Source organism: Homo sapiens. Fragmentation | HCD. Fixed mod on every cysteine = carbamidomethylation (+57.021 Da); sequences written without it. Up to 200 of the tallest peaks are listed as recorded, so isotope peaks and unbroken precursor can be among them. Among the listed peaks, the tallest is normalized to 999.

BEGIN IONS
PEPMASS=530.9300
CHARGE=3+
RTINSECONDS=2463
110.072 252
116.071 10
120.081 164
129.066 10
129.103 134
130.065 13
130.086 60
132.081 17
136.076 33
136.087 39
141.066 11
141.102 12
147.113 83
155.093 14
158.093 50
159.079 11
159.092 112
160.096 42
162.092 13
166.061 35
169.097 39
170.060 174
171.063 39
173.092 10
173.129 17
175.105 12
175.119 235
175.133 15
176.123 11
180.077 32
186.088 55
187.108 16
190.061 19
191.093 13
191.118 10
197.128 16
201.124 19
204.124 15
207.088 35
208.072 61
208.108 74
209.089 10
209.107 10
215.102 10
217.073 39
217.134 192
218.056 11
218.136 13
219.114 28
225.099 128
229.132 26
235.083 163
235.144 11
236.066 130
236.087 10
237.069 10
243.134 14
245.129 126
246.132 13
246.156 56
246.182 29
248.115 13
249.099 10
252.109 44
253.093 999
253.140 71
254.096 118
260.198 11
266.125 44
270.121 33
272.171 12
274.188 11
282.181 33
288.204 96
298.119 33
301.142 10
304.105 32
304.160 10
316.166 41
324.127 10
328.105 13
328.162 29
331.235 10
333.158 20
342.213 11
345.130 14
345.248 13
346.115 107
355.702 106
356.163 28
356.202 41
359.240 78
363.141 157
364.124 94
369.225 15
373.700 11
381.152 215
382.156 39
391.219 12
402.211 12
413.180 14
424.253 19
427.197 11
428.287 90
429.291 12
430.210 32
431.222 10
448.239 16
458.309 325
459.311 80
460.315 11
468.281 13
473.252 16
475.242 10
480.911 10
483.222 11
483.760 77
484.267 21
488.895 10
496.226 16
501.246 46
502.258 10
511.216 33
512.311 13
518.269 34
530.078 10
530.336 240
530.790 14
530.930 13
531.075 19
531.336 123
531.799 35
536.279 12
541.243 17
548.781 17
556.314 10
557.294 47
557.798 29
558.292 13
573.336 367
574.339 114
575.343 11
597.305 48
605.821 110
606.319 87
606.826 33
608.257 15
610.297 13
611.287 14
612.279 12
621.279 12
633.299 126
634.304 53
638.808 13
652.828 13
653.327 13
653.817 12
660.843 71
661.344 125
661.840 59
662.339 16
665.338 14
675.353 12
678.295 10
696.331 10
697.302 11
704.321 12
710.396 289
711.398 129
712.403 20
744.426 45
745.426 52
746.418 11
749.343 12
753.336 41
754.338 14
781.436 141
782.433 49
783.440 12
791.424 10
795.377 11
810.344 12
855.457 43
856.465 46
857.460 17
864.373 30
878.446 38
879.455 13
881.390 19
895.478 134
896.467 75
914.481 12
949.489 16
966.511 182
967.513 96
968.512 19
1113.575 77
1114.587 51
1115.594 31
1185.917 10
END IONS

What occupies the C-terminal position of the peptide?
R (arginine).

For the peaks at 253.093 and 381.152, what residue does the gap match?
Spacing 128.059 -> glutamine (Q), residue mass 128.059.

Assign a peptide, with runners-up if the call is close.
{"DHQPFANAHDVLAR": "99%"}

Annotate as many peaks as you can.
- Imm-H, 110.072
- Imm-F, 120.081
- y1-NH3, 158.093
- y1, 175.119
- y1 M+1, 176.123
- int. AN, 186.088
- int. DV-CO, 187.108
- int. FA-CO, 191.118
- int. DV, 215.102
- int. PF-CO, 217.134
- int. PF-CO M+1, 218.136
- int. FA, 219.114
- a2, 225.099
- y2-NH3, 229.132
- b2-H2O, 235.083
- b2-H2O M+1, 236.087
- int. PF, 245.129
- int. PF M+1, 246.132
- y2, 246.156
- b2, 253.093
- b2 M+1, 254.096
- int. HQ, 266.125
- int. PFA, 316.166
- int. FAN, 333.158
- y3-NH3, 342.213
- y6 2+, 355.702
- y6 2+ M+1, 356.202
- y3, 359.240
- b3-H2O, 363.141
- b3-NH3, 364.124
- b3, 381.152
- b3 M+1, 382.156
- y7 2+, 391.219
- int. PFAN, 430.210
- y8 2+, 448.239
- y4, 458.309
- y4 M+1, 459.311
- y4 M+2, 460.315
- y9-NH3 2+, 475.242
- y9 2+, 483.760
- int. PFANA, 501.246
- prec 3+, 530.930
- y10-NH3 2+, 548.781
- y5-NH3, 556.314
- y10 2+, 557.294
- y10 2+ M+1, 557.798
- y5, 573.336
- y5 M+1, 574.339
- y5 M+2, 575.343
- y11-NH3 2+, 597.305
- y11 2+, 605.821
- y11 2+ M+1, 606.319
- y11 2+ M+2, 606.826
- y12-H2O 2+, 660.843
- b6-H2O, 678.295
- y6, 710.396
- y6 M+1, 711.398
- y6 M+2, 712.403
- y7, 781.436
- y7 M+1, 782.433
- y7 M+2, 783.440
- y8-NH3, 878.446
- y8-NH3 M+1, 879.455
- b8, 881.390
- y8, 895.478
- y9-NH3, 949.489
- y9, 966.511
- y9 M+1, 967.513
- y9 M+2, 968.512
- y10, 1113.575
- y10 M+1, 1114.587
- y10 M+2, 1115.594

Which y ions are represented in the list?
y1, y2, y3, y4, y5, y6, y7, y8, y9, y10 and y11.